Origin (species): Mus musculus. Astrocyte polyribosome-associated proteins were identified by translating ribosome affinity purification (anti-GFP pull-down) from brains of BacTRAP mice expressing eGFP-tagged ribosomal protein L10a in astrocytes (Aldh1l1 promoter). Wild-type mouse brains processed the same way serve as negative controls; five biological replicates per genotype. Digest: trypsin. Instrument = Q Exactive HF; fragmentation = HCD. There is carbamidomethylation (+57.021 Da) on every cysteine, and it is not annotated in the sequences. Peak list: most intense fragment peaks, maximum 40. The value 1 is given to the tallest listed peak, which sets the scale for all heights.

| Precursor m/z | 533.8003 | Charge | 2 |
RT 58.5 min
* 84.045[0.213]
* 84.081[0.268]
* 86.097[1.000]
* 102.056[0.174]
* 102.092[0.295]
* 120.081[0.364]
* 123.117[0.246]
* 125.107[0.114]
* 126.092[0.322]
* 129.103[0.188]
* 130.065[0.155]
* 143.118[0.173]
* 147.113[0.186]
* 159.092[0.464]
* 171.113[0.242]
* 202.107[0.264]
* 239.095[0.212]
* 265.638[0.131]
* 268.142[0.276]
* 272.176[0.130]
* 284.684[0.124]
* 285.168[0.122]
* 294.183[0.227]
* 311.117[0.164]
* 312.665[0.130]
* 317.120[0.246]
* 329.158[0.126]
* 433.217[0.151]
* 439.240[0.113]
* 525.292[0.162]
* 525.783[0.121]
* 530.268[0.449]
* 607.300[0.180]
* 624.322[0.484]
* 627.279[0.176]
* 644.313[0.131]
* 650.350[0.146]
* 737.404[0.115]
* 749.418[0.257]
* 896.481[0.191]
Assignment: [+42.0106]-KFVADGIFK, 85%
Modified residues: acetylation on the N-terminus | Calculated mass: 1065.5859 Da | Mass error: +0.2 ppm | Bonds covered: 5 of 8
Explained peaks:
* 84.045[0.213] unassigned
* 84.081[0.268] immonium K-NH3
* 86.097[1.000] immonium L/I
* 102.056[0.174] unassigned
* 102.092[0.295] unassigned
* 120.081[0.364] immonium F
* 123.117[0.246] unassigned
* 125.107[0.114] unassigned
* 126.092[0.322] unassigned
* 129.103[0.188] y1-H2O
* 130.065[0.155] unassigned
* 143.118[0.173] a1
* 147.113[0.186] y1
* 159.092[0.464] unassigned
* 171.113[0.242] b1
* 202.107[0.264] unassigned
* 239.095[0.212] unassigned
* 265.638[0.131] unassigned
* 268.142[0.276] unassigned
* 272.176[0.130] unassigned
* 284.684[0.124] unassigned
* 285.168[0.122] unassigned
* 294.183[0.227] y2
* 311.117[0.164] unassigned
* 312.665[0.130] unassigned
* 317.120[0.246] unassigned
* 329.158[0.126] unassigned
* 433.217[0.151] unassigned
* 439.240[0.113] unassigned
* 525.292[0.162] prec-NH3²⁺
* 525.783[0.121] unassigned
* 530.268[0.449] unassigned
* 607.300[0.180] unassigned
* 624.322[0.484] unassigned
* 627.279[0.176] unassigned
* 644.313[0.131] unassigned
* 650.350[0.146] y6
* 737.404[0.115] unassigned
* 749.418[0.257] y7
* 896.481[0.191] y8